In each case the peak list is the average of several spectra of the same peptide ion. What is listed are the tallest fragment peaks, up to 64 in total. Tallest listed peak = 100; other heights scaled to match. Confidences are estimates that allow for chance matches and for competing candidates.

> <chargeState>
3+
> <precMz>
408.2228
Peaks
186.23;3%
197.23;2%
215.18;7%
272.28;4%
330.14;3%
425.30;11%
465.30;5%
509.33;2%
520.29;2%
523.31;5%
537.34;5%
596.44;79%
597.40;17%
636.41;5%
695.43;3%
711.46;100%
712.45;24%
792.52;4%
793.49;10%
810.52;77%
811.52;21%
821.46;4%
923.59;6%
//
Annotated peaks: y3 +HLR 425.30; y5 +NG 596.44; y6 +D 711.46; y7 +V 810.52; y8 +I 923.59; y4-17 465.30; y7-18 792.52; y7-17 793.49; a3 272.28; y5 isotope 597.40; y6 isotope 712.45; y7 isotope 811.52
Rank 1: LADIVDNGHLR (firm, 99%)
Calculated mass: 1221.6466 Da | Cleavages seen: 5 of 10 | Residues whose order the peaks leave open: L1-D3, N7-G8, H9-R11

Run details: Sampled organism(s): Zea mays. The technique used to fragment the peptides was HCD. Fragment m/z values are accurate only to about 0.5.